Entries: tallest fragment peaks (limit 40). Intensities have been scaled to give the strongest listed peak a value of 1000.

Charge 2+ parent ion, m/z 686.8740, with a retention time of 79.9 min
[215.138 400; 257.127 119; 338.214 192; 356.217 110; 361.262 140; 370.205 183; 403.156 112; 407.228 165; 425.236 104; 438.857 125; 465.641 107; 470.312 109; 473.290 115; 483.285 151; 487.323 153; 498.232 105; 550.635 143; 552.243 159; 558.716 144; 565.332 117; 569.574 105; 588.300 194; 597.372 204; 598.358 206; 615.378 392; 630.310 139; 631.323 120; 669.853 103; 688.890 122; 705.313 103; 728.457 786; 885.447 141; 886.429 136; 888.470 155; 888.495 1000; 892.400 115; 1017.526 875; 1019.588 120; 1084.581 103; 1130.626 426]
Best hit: ELLEC[+57.0215]IQQLVK
How sure: 99%
Lower-ranked matches: none found
PTMs: carbamidomethylation on C5 | Formula: C60H105N15O19S | Mass error: -7.1 ppm | Backbone bonds with an ion: 6 of 10 | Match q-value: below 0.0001 | Precursor neutral mass: 1371.733 Da | Order taken from the database: E1-L2, Q8-K11
Peak annotations: y7 (888.50), y8 (1017.53), y6 (728.46), y9 (1130.63), a2 (215.14), y5 (615.38), y5-NH3 (598.36), internal IQQ (370.21), y4 (487.32), b7 (886.43), b3 (356.22)

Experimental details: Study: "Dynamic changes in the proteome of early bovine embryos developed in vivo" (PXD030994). Origin (species): Bos taurus. The sample: strain: Holstein (donor dams); material: pooled embryos; setting: developed in vivo; time: 8-12 cell stage. The proteins had been digested by trypsin. Acquired on timsTOF Pro.